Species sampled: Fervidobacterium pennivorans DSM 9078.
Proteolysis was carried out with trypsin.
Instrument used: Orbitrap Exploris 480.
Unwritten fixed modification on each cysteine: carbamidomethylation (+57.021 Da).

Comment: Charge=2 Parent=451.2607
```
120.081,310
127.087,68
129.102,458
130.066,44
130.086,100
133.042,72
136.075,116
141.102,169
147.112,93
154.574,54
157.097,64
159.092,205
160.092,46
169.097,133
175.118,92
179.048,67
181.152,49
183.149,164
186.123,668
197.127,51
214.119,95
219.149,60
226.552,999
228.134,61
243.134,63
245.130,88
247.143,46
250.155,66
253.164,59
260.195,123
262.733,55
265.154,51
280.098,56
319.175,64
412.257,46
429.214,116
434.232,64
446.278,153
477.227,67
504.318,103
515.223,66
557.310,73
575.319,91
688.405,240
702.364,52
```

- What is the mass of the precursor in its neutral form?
  In daltons, 900.507, from (m/z − 1.00728) × 2.

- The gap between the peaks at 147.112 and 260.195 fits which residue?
  A difference of 113.083 is observed; it matches leucine or isoleucine (L/I), residue mass 113.084.

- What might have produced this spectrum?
  NVLEWLK
How sure: almost certain
Runners-up: none

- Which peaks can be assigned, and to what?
  129.102 (y1-18), 130.086 (y1-17), 147.112 (y1), 159.092 (Imm-W), 186.123 (a2), 214.119 (b2), 260.195 (y2), 429.214 (internal LEW), 446.278 (y3), 557.310 (y4-18), 575.319 (y4), 688.405 (y5)